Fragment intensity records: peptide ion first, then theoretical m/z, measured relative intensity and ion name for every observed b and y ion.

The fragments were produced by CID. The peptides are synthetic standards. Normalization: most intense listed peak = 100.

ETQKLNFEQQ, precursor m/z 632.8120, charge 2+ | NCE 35
231.098 3 b2
275.135 16 y2
359.156 5 b3
404.178 25 y3
487.251 20 b4
495.748 5 b8 2+
517.767 15 y8 2+
551.246 100 y4
559.777 41 b9 2+
568.291 11 y9 2+
600.335 33 b5
665.289 33 y5
714.378 36 b6
778.373 18 y6
861.446 33 b7
906.468 15 y7
990.489 28 b8
1034.526 7 y8
1118.548 28 b9

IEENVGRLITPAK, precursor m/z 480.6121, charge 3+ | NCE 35
243.134 18 b2
315.203 2 y3
372.177 2 b3
399.763 2 y7 2+
416.250 4 y4
428.274 9 y8 2+
456.251 3 b8 2+
512.793 2 b9 2+
529.334 1 y5
534.830 14 y10 2+
585.288 1 b5
599.351 100 y11 2+
642.309 1 b6
663.872 73 y12 2+
911.495 1 b8

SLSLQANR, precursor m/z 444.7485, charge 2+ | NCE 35
175.119 2 y1
201.123 30 b2
288.155 10 b3
289.162 10 y2
344.690 17 y6 2+
360.199 21 y3
401.239 8 b4
488.258 30 y4
529.298 9 b5
600.335 4 b6
601.342 15 y5
688.374 100 y6
714.378 2 b7

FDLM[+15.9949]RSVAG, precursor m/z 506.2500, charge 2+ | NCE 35
147.076 6 y2
245.143 1 y5 2+
246.145 2 y3
263.103 9 b2
318.660 4 y6 2+
340.165 2 b5 2+
375.202 24 y7 2+
376.187 11 b3
383.681 4 b6 2+
432.716 7 y8 2+
433.215 52 b7 2+
468.734 100 b8 2+
489.278 22 y5
523.222 5 b4
636.313 20 y6
679.323 12 b5
749.397 22 y7
766.355 9 b6
864.424 5 y8
865.424 81 b7

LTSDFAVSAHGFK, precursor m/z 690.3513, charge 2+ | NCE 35
215.139 5 b2
294.181 5 y2
302.171 2 b3
351.203 15 y3
373.203 3 y7 2+
417.198 16 b4
482.256 10 y9 2+
488.262 20 y4
515.254 3 b10 2+
539.769 10 y10 2+
543.764 6 b11 2+
559.299 69 y5
564.266 10 b5
583.285 95 y11 2+
617.299 17 b12 2+
633.809 51 y12 2+
635.304 19 b6
646.331 100 y6
734.372 14 b7
745.399 63 y7
816.436 69 y8
821.404 3 b8
892.441 4 b9
963.505 37 y9
1029.500 20 b10
1078.532 16 y10
1086.521 6 b11
1165.564 35 y11
1233.590 15 b12